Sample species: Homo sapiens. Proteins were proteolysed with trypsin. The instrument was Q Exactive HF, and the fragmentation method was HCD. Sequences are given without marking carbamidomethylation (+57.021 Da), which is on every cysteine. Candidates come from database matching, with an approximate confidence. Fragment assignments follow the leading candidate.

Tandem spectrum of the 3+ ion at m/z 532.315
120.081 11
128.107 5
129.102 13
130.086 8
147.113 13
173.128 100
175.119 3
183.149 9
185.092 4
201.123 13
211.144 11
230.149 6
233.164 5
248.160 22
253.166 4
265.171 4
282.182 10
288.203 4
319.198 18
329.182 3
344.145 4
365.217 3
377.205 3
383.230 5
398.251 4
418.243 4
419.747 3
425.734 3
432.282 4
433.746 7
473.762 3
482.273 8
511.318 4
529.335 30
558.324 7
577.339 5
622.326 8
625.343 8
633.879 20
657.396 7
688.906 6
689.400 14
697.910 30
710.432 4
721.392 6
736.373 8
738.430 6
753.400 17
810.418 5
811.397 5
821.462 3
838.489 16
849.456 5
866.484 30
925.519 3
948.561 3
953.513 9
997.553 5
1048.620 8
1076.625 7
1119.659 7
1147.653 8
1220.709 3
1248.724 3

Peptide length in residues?
The peptide is 15 residues long.

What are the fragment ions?
y1-H2O (129.102) | y1-NH3 (130.086) | y1 (147.113) | a2 (173.128) | internal LP-CO (183.149) | internal PS (185.092) | b2 (201.123) | internal LP (211.144) | y2-H2O (230.149) | y2 (248.160) | y5^2 (265.171) | internal PLA (282.182) | y3 (319.198) | b3 (329.182) | internal PLAT (383.230) | internal QIR (398.251) | y4 (432.282) | y5 (529.335) | y11^2 (577.339) | y12^2 (633.879) | y13-H2O^2 (688.906) | y13-NH3^2 (689.400) | y13^2 (697.910) | b8-H2O (821.462) | a9 (925.519) | b9 (953.513)

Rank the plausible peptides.
SLQIRPSGNLPLATK (99%)

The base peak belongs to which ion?
At m/z 173.128: a2, corresponding to the first 2 residues (SL), charge 1+, minus CO.

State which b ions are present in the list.
b2, b3 and b9.

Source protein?
NAD-dependent protein deacylase sirtuin-6 (SIRT6, Q8N6T7), residues 216 to 230.

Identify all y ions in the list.
y1, y2, y3, y4, y5, y11, y12 and y13.